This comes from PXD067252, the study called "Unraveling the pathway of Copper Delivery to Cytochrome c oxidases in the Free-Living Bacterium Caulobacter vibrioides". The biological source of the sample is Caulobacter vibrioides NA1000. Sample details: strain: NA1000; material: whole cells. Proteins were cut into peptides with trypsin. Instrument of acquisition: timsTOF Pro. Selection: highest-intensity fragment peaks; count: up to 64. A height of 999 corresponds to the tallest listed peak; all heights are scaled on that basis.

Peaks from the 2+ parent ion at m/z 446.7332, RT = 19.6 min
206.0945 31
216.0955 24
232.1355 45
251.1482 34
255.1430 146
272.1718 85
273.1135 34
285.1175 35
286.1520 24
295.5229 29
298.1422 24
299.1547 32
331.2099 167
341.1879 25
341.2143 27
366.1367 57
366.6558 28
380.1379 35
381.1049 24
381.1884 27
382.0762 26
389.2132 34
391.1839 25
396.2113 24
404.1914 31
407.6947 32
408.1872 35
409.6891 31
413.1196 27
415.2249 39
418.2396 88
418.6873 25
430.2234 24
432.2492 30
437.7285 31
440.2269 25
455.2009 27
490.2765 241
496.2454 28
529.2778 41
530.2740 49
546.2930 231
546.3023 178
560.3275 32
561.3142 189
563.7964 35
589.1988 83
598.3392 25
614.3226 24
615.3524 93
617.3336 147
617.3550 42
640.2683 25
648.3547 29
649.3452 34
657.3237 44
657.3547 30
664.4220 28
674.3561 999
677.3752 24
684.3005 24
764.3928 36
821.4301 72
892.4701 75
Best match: AFGAQSVGR
Estimated probability: 99%
Could also be: none
PTMs: none
Mass error: -4.9 ppm
Cleavages seen: 6 of 8
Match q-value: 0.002
Protein: TonB-dependent outer membrane channel HutA (hutA, A0A0H3CA06)
Residues the ladder does not order: V7-R9
Interpreted peaks:
206.0945 31 n/a
216.0955 24 n/a
232.1355 45 n/a
251.1482 34 n/a
255.1430 146 n/a
272.1718 85 n/a
273.1135 34 n/a
285.1175 35 n/a
286.1520 24 n/a
295.5229 29 n/a
298.1422 24 n/a
299.1547 32 n/a
331.2099 167 y(3)
341.1879 25 n/a
341.2143 27 n/a
366.1367 57 n/a
366.6558 28 n/a
380.1379 35 n/a
381.1049 24 n/a
381.1884 27 n/a
382.0762 26 n/a
389.2132 34 n/a
391.1839 25 n/a
396.2113 24 n/a
404.1914 31 FGAQ internal
407.6947 32 n/a
408.1872 35 n/a
409.6891 31 n/a
413.1196 27 n/a
415.2249 39 n/a
418.2396 88 y(4)
418.6873 25 n/a
430.2234 24 n/a
432.2492 30 n/a
437.7285 31 parent-H2O++
440.2269 25 n/a
455.2009 27 n/a
490.2765 241 n/a
496.2454 28 n/a
529.2778 41 y(5)-NH3
530.2740 49 n/a
546.2930 231 n/a
546.3023 178 y(5)
560.3275 32 n/a
561.3142 189 n/a
563.7964 35 n/a
589.1988 83 n/a
598.3392 25 n/a
614.3226 24 n/a
615.3524 93 n/a
617.3336 147 y(6)
617.3550 42 n/a
640.2683 25 n/a
648.3547 29 n/a
649.3452 34 n/a
657.3237 44 y(7)-NH3
657.3547 30 n/a
664.4220 28 n/a
674.3561 999 y(7)
677.3752 24 n/a
684.3005 24 n/a
764.3928 36 n/a
821.4301 72 y(8)
892.4701 75 parent